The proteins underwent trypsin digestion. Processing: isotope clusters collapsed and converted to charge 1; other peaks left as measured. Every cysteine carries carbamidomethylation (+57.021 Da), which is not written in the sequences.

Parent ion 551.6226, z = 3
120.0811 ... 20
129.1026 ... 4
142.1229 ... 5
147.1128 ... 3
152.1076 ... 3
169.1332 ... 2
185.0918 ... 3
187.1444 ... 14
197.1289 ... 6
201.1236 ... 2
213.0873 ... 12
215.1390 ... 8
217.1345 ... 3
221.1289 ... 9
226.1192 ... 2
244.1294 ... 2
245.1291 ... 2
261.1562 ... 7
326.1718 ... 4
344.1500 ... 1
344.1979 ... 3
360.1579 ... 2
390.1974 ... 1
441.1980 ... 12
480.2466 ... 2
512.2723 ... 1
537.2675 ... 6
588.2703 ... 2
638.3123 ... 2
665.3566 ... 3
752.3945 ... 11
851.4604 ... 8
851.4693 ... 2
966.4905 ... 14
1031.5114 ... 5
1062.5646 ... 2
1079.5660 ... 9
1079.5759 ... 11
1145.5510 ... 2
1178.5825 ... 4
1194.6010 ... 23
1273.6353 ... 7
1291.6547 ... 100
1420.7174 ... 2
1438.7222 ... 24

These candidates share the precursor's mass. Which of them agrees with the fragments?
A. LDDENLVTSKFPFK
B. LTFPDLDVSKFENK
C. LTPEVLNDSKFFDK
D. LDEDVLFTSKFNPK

Choice B (LTFPDLDVSKFENK).

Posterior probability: 0.99
Ions assigned: F immonium (120.0811), y1-H2O (129.1026), y1 (147.1128), internal PD-CO (185.0918), a2 (187.1444), b2-H2O (197.1289), internal PD (213.0873), b2 (215.1390), internal FP-CO (217.1345), y2-NH3 (244.1294), internal FP (245.1291), y2 (261.1562), internal PDL (326.1718), b3-H2O (344.1979), internal FPD (360.1579), y3 (390.1974), internal PDLD (441.1980), y12+++ (480.2466), y4 (537.2675), y5 (665.3566), y6 (752.3945), y7 (851.4604), y8 (966.4905), y9 (1079.5759), y10 (1194.6010), y11-H2O (1273.6353), y11 (1291.6547), y12-H2O (1420.7174), y12 (1438.7222)